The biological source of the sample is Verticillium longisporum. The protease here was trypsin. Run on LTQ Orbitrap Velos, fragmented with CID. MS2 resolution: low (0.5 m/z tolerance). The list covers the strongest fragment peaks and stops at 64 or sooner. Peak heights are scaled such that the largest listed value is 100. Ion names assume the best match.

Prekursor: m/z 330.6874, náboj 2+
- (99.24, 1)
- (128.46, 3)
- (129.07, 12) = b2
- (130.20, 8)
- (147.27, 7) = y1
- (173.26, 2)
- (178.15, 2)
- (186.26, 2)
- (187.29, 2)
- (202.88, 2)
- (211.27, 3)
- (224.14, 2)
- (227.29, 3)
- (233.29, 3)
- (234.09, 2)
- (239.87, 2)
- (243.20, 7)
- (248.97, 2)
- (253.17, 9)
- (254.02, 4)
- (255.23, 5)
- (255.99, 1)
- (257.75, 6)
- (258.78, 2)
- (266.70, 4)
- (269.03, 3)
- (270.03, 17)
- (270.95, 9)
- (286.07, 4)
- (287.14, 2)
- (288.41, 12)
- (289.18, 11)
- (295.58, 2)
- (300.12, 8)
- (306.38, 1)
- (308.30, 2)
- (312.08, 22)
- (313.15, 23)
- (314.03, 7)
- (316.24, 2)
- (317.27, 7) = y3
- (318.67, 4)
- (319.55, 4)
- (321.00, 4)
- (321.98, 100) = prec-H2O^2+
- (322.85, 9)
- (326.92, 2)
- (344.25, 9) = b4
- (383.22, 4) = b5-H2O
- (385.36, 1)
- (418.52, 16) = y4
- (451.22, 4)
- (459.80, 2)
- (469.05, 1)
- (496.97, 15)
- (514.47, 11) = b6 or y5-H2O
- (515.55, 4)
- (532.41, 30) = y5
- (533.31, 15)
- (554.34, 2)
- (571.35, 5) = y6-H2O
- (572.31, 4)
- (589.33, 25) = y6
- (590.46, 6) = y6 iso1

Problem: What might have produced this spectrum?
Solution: AGNTGLK, 95%